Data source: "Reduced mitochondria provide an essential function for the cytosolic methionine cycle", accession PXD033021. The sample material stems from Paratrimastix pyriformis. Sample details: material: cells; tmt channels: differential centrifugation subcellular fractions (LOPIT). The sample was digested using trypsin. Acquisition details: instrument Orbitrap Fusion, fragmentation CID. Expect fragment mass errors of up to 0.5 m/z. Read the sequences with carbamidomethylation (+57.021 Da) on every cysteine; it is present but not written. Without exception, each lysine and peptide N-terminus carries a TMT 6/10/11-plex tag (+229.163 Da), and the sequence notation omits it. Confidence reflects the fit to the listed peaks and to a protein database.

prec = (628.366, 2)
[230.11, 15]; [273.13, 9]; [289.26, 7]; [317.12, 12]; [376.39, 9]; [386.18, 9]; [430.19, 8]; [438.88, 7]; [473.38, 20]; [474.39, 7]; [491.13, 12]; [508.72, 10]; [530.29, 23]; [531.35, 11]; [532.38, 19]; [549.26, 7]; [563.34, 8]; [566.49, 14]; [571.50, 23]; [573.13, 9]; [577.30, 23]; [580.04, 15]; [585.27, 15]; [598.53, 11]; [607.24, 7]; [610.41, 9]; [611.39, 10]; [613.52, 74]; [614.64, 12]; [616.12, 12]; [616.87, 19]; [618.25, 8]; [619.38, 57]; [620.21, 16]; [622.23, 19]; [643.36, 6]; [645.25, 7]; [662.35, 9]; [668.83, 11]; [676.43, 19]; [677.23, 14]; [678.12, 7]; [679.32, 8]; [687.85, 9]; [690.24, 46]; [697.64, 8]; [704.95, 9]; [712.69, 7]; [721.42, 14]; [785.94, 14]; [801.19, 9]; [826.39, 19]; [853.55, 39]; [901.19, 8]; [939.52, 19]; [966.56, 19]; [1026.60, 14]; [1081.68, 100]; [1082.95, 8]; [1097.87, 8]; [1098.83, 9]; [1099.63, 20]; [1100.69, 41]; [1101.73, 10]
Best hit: SIFLYLDR
Probability correct: 0.99
Modifications: only the fixed ones
Calculated mass: 1254.7175 Da
Share of listed intensity explained: 38%
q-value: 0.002
Protein: ABC transporter F family member 1 (PAPYR_3329, A0ABQ8UQK7)
Residues: 118-125
Stretches of unproven order: none
Ions assigned:
b7	1081.68
precursor-H2O++	619.38
b4	690.24
b5	853.55
b3	577.30
b6	966.56
y6	826.39
y7	939.52
y4	566.49
b1	317.12
y3-NH3	386.18
y5-NH3 or a4	662.35
y2-NH3	273.13
y5	679.32
b2	430.19
a1	289.26